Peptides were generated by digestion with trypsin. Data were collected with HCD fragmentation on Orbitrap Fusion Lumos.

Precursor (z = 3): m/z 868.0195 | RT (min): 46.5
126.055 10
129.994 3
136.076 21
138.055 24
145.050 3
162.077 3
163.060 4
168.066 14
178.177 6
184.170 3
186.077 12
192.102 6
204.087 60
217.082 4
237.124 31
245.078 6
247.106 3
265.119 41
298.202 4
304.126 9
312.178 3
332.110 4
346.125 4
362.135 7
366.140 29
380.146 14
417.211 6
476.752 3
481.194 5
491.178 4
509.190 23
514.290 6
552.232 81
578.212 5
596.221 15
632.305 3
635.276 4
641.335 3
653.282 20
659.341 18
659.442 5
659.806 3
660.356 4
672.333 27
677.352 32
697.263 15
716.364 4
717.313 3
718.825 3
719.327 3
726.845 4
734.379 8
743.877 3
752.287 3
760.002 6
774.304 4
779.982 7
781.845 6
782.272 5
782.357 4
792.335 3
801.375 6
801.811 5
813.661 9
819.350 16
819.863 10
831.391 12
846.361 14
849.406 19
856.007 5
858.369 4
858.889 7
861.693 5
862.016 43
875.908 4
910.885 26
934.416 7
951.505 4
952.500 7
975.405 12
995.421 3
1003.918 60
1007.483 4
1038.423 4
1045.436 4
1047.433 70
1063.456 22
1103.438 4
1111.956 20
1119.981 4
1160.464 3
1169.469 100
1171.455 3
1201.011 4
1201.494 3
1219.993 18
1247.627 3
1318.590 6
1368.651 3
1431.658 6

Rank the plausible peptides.
YTDQ[+0.9840]SGEEEEDYESEEQLQHR
Confidence in the match: very high, 99%
Could also be: none

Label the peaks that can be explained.
136.076: Y immonium
217.082: int. TD
237.124: a2
245.078: int. DQ[+0.9840]
247.106: b2-H2O
265.119: b2
312.178: y2
332.110: int. DQ[+0.9840]S
346.125: int. TDQ[+0.9840]
362.135: b3-H2O
380.146: b3
481.194: a4
491.178: b4-H2O
509.190: b4
578.212: b5-H2O
596.221: b5
659.806: y10++
717.313: y11++
779.982: y19+++
781.845: y12++
813.661: y20+++
846.361: y13++
862.016: p-H2O+++
910.885: y14++
975.405: y15++
1003.918: y16++
1038.423: y17-H2O++
1047.433: y17++
1103.438: y18-NH3++
1111.956: y18++
1160.464: y19-H2O++
1169.469: y19++
1219.993: y20++